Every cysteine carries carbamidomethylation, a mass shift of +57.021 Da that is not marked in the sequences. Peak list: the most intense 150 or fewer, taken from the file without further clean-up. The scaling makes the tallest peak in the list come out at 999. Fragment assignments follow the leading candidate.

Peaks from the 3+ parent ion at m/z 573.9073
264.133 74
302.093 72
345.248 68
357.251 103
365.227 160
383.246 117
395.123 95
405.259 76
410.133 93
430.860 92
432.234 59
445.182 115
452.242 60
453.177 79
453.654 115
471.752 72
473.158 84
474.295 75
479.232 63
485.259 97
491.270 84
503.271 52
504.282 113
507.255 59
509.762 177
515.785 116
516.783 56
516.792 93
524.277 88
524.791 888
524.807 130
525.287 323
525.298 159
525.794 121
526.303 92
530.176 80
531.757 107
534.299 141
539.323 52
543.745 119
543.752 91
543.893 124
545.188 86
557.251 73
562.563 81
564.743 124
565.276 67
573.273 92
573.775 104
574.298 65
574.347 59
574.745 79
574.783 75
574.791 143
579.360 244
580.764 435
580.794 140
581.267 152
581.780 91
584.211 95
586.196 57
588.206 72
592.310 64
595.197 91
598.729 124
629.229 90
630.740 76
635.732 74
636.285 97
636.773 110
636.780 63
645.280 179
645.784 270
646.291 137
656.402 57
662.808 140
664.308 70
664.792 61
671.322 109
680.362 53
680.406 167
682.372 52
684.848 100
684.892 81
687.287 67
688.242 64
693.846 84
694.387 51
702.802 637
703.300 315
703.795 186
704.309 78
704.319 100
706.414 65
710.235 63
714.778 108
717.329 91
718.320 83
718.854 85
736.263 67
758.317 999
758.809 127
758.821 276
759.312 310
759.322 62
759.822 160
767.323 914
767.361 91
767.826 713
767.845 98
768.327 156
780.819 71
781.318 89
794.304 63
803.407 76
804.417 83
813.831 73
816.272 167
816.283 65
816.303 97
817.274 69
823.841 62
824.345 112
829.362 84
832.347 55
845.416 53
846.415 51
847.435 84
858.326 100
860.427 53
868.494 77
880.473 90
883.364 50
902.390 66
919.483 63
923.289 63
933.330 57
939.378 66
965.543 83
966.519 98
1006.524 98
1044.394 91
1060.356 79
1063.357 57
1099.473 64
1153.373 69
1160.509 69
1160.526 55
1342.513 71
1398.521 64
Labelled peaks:
  758.317 y12-H2O^2
  767.323 y12^2
  767.826 y12^2 isotope
  702.802 y11^2
  580.764 y9^2
  703.300 y11^2 isotope
  758.821 y12-H2O^2 isotope
  645.784 y10^2 isotope
  703.795 y11^2 2nd isotope
  645.280 y10^2
  768.327 y12^2 2nd isotope
  581.267 y9^2 isotope
  646.291 y10^2 2nd isotope
  758.809 y12-NH3^2
  543.745 y8-NH3^2
  636.773 y10-NH3^2
  636.285 y10-H2O^2
  717.329 y5
  474.295 y4
  1160.509 y9
  345.248 y3
  688.242 b11^2
  636.780 y10-H2O^2 isotope
  759.322 y12-H2O^2 2nd isotope
  845.416 y6
  846.415 y6 isotope
Hits:
1. GEEDEGEEKY[+79.9663]EVVK [99%]
Modifications: phosphorylation on Y10; Explained intensity: 34%; Bond coverage: 8 of 13; Residues the ladder does not order: G1-E2, G6-E8, V12-K14

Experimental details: Sample organism: Homo sapiens. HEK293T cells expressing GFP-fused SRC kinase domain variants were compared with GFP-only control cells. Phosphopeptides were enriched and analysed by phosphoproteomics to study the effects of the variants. Experimental condition: strain: HEK293T; material: cell lysate; extract: TiO2 phosphopeptide enrichment. Proteolysis: trypsin.